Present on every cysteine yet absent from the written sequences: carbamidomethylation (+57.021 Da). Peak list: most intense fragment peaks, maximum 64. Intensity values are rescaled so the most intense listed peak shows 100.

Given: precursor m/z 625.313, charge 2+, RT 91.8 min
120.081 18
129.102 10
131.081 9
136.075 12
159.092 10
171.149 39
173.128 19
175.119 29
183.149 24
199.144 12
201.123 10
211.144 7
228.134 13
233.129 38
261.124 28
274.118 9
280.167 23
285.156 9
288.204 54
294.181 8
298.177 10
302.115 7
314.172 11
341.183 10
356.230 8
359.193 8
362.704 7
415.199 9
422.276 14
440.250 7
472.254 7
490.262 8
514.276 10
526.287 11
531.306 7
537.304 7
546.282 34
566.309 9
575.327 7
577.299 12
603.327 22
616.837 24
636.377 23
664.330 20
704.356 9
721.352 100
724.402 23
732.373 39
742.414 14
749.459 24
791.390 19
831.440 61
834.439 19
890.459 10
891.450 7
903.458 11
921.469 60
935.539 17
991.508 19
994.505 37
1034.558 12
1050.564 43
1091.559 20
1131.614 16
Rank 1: SAPYVEWLER, 0.98
Share of listed intensity explained: 24%
Source protein: Uncharacterized PPE family protein PPE50 (PPE50, Q6MX07)
Location: 69-78
Species: Mycobacterium tuberculosis
Explained peaks: 131.081 = a2, 136.075 = imm(Y), 159.092 = imm(W), 175.119 = y1, 228.134 = a3, 415.199 = internal VEW, 546.282 = y8++, 603.327 = y4, 732.373 = y5, 831.440 = y6, 994.505 = y7, 1091.559 = y8

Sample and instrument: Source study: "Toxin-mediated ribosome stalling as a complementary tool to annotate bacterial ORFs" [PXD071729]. The sample under study is from Mycobacterium tuberculosis H37Rv. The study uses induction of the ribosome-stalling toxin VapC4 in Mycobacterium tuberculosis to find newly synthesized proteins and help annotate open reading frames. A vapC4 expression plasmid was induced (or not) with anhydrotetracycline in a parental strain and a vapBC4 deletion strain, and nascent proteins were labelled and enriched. The proteins were cleaved with trypsin. The experiment used Orbitrap Eclipse as its mass spectrometer.